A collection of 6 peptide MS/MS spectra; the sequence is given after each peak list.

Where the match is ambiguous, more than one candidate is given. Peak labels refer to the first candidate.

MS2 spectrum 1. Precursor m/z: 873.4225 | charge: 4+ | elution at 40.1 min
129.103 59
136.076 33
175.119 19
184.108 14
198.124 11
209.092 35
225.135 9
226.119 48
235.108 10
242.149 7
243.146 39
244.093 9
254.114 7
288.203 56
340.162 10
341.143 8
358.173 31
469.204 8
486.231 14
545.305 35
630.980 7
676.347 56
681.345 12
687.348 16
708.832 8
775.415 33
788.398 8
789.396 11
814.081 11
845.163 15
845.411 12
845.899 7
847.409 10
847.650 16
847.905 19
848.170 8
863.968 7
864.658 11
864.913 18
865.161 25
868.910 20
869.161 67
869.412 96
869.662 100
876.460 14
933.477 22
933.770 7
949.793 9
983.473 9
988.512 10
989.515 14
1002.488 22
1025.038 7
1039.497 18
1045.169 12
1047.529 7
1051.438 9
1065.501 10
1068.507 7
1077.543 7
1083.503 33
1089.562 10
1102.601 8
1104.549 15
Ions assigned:
| m/z | ion |
|---|---|
| 869.662 | p-NH3^4 2nd isotope |
| 869.412 | p-NH3^4 isotope |
| 869.161 | p-NH3^4 |
| 676.347 | y6 |
| 288.203 | y2 |
| 226.119 | b2-NH3 |
| 243.146 | b2 |
| 545.305 | y5 |
| 1083.503 | y29^3 |
| 136.076 | immonium Y |
| 775.415 | y7 |
| 358.173 | b3 |
| 1002.488 | y27^3 |
| 933.477 | y9 |
| 868.910 | p-H2O^4 |
| 175.119 | y1 |
| 1104.549 | y11 |
| 486.231 | b4 |
| 876.460 | y8 |
| 1045.169 | y28^3 |
| 681.345 | y13^2 |
| 814.081 | y22^3 |
| 235.108 | b4-NH3^2 |
| 1065.501 | b18^2 |
| 340.162 | b3-H2O |
| 1089.562 | y20^2 |
| 983.473 | y26^3 |
| 1051.438 | b9 |
| 225.135 | b2-H2O |
| 244.093 | int(DQ) |
| 949.793 | y25^3 |
| 341.143 | b3-NH3 |
| 469.204 | b4-NH3 |
| 1025.038 | y19^2 |
| 1047.529 | y10 |
Top hit: NKDQGTYEDYVEGLRVFDKEGNGTVMGAEIR
Confidence: 99%
Neutral mass: 3489.661 Da

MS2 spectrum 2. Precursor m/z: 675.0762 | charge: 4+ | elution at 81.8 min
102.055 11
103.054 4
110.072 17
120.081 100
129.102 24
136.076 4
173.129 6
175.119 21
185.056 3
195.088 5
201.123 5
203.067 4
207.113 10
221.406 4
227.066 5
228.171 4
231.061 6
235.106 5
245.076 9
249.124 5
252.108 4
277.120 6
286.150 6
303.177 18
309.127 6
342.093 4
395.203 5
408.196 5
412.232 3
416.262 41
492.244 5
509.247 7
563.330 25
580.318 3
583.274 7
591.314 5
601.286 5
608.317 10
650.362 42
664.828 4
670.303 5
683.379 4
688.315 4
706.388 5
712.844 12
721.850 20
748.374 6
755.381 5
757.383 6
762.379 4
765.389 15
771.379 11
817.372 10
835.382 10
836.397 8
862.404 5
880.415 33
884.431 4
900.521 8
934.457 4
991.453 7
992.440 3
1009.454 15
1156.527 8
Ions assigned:
| m/z | ion |
|---|---|
| 120.081 | immonium F |
| 650.362 | y5 |
| 416.262 | y3 |
| 880.415 | y7 |
| 563.330 | y4 |
| 175.119 | y1 |
| 721.850 | b13^2 |
| 303.177 | y2 |
| 110.072 | immonium H |
| 1009.454 | y8 |
| 765.389 | y6 |
| 712.844 | b13-H2O^2 |
| 102.055 | a1 |
| 771.379 | b14^2 |
| 207.113 | int(SF-CO) |
| 817.372 | b7-H2O |
| 835.382 | b7 |
| 245.076 | b2 |
| 1156.527 | y9 |
| 836.397 | b15-NH3^2 |
| 583.274 | b5-H2O |
| 991.453 | y8-H2O |
| 231.061 | int(N[+0.9840]D) |
| 286.150 | y2-NH3 |
| 173.129 | int(SL-CO) |
| 277.120 | int(FE) |
| 492.244 | int(KESF) |
| 195.088 | int(GH) |
| 235.106 | int(SF) |
| 408.196 | int(GHNV) |
| 201.123 | int(SL) |
| 862.404 | y7-H2O |
| 395.203 | int(SLGH) |
| 601.286 | b5 |
| 670.303 | b6-H2O |
| 227.066 | b2-H2O |
| 249.124 | int(FE-CO) |
| 762.379 | b14-H2O^2 |
| 688.315 | b6 |
| 252.108 | int(HN) |
| 664.828 | b12^2 |
| 203.067 | int(DS) |
| 934.457 | b8 |
| 228.171 | int(VK) |
| 185.056 | int(DS-H2O) |
| 992.440 | y8-NH3 |
Top hit: EDVKESFVSLGHNVFEN[+0.9840]DSFLQR
Confidence: 99%
Neutral mass: 2696.276 Da

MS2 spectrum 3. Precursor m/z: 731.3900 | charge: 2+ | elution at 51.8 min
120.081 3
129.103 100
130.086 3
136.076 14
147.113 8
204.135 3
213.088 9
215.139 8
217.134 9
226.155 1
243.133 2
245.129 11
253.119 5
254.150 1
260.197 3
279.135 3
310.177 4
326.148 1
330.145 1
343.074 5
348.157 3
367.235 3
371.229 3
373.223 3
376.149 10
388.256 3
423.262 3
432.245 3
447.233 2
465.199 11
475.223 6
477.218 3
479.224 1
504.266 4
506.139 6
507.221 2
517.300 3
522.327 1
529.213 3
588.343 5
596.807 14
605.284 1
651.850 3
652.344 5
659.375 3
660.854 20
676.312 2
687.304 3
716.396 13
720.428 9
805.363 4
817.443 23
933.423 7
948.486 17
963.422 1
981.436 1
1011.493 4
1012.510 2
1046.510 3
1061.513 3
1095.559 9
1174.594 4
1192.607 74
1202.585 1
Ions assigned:
| m/z | ion |
|---|---|
| 129.103 | y1-H2O |
| 1192.607 | y11 |
| 817.443 | y8 |
| 660.854 | y12^2 |
| 948.486 | y9 |
| 596.807 | y11^2 |
| 716.396 | y7 |
| 245.129 | int(PF) |
| 1095.559 | y10 |
| 217.134 | int(PF-CO) |
| 147.113 | y1 |
| 652.344 | y12-NH3^2 |
| 1174.594 | y11-H2O |
| 504.266 | int(KPFM) |
| 260.197 | y2 |
| 477.218 | int(PFMT) |
| 130.086 | y1-NH3 |
| 388.256 | y3 |
| 651.850 | y12-H2O^2 |
| 367.235 | b3 |
| 517.300 | y4 |
| 659.375 | y6 |
| 373.223 | int(KPF) |
| 120.081 | immonium F |
| 371.229 | y3-NH3 |
| 1202.585 | b11 |
| 226.155 | int(KP) |
Top hit: [+42.0106]-VKPFMTGAAEQIK
Confidence: 99%
Neutral mass: 1460.765 Da

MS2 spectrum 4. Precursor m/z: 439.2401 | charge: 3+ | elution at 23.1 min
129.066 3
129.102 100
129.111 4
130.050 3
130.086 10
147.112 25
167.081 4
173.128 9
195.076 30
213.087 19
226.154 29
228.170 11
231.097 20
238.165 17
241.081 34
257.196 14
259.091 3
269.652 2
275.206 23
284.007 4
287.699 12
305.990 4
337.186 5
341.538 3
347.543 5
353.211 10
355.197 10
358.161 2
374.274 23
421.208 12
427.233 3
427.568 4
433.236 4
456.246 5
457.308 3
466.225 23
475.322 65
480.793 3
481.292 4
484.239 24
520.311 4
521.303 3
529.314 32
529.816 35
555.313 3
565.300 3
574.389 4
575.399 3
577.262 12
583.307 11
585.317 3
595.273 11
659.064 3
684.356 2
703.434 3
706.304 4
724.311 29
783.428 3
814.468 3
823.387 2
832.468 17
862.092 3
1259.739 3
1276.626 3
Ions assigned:
| m/z | ion |
|---|---|
| 129.102 | y1-H2O |
| 475.322 | y4 |
| 529.816 | y9^2 isotope |
| 241.081 | b2-H2O |
| 529.314 | y9^2 |
| 724.311 | b6-H2O |
| 226.154 | int(PK) |
| 147.112 | y1 |
| 484.239 | b4 |
| 374.274 | y3 |
| 275.206 | y2 |
| 466.225 | b4-H2O |
| 231.097 | a2 |
| 238.165 | y4^2 |
| 832.468 | y7 |
| 257.196 | y2-H2O |
| 287.699 | y5^2 |
| 228.170 | int(VK) |
| 595.273 | b5-H2O |
| 583.307 | int(PKEEV) |
| 130.086 | y1-NH3 |
| 355.197 | int(EPK) |
| 353.211 | y9^3 |
| 337.186 | int(EPK-H2O) |
| 456.246 | a4 |
| 574.389 | y5 |
| 520.311 | y9-H2O^2 |
| 433.236 | p-H2O^3 |
| 259.091 | b2 |
| 703.434 | y6 |
| 457.308 | y4-H2O |
| 814.468 | y7-H2O |
| 480.793 | y8^2 |
| 823.387 | b7-H2O |
| 684.356 | int(PKEEVT) |
| 358.161 | int(EEV) |
Top hit: EEPKEEVTVKK
Confidence: 99%
Neutral mass: 1314.698 Da

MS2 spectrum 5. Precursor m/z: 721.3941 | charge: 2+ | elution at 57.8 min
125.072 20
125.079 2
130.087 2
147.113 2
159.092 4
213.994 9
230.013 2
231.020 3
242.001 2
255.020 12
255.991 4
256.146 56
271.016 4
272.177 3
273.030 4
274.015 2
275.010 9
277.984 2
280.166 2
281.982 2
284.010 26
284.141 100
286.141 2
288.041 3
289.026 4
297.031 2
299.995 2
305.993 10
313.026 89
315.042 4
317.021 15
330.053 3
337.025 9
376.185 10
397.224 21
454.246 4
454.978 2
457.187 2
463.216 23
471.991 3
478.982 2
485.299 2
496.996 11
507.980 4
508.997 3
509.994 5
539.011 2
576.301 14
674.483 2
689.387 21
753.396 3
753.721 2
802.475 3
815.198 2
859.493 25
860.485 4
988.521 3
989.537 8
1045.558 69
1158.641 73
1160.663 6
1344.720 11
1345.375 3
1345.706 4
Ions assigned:
| m/z | ion |
|---|---|
| 284.141 | b2 |
| 1158.641 | y12 |
| 1045.558 | y11 |
| 256.146 | a2 |
| 859.493 | y9 |
| 463.216 | y5 |
| 397.224 | b3 |
| 689.387 | y7 |
| 576.301 | y6 |
| 1344.720 | y13 |
| 376.185 | y4 |
| 454.246 | b4 |
| 159.092 | immonium W |
| 753.396 | b7 |
| 802.475 | y8 |
| 147.113 | y1 |
| 130.087 | y1-NH3 |
Top hit: PWLGEGILLSGGDK
Confidence: 99%
Neutral mass: 1440.774 Da

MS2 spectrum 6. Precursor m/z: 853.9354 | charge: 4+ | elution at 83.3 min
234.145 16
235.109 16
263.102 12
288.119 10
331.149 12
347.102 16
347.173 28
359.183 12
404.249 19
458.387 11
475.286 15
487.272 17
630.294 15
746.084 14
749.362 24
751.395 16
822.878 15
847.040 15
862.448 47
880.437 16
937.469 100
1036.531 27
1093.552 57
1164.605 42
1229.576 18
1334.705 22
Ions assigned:
| m/z | ion |
|---|---|
| 937.469 | y9 |
| 1093.552 | y11 |
| 862.448 | b7 |
| 1164.605 | y12 |
| 1036.531 | y10 |
| 749.362 | b6 |
| 1334.705 | y14 |
| 404.249 | y4 |
| 487.272 | int(IKNM) |
| 880.437 | y8 |
| 235.109 | a2 |
| 347.102 | int(ADC[+57.0215]) |
| 751.395 | y7 |
| 234.145 | y2 |
| 475.286 | y5 |
| 263.102 | b2 |
Top hit: DFIKNMITGTSQADC[+57.0215]AVLIVAAGVGEFEAGISK
Confidence: 90%
Neutral mass: 3411.712 Da

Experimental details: This one is from Homo sapiens. Enzyme used for proteolysis: trypsin. Fragmentation was carried out by HCD.